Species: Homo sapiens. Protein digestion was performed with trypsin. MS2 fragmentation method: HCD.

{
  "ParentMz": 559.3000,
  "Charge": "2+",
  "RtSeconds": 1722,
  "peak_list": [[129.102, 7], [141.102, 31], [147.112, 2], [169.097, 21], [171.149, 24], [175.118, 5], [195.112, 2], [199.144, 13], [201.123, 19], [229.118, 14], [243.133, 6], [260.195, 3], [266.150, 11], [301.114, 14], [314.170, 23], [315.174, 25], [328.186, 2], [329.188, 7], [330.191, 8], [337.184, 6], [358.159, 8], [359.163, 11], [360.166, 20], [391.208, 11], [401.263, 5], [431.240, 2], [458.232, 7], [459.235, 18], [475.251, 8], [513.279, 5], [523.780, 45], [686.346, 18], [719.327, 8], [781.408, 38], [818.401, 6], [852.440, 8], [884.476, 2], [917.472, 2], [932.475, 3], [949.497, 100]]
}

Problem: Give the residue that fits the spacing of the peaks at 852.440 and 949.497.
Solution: It works out to 97.057, which fits proline (P) (residue mass 97.053).

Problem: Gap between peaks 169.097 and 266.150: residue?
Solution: The gap is 97.053, which matches proline (P), residue mass 97.053.

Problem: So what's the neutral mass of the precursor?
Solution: It comes to 1116.585 Da, via (m/z − 1.00728) × 2.

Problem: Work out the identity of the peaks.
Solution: {"949.497": "y8", "523.780": "y9++", "781.408": "y6", "141.102": "a2", "169.097": "b2", "391.208": "y6++", "266.150": "b3", "852.440": "y7", "475.251": "y8++", "337.184": "b4", "175.118": "y1", "932.475": "y8-NH3", "195.112": "internal PP"}

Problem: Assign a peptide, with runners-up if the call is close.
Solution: APPAPSHVWR
Chance of being right: 99%

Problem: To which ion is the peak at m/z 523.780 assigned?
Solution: Ion: y9++. m/z: 523.780. Corresponds to the last 9 residues (PPAPSHVWR), charge 2+.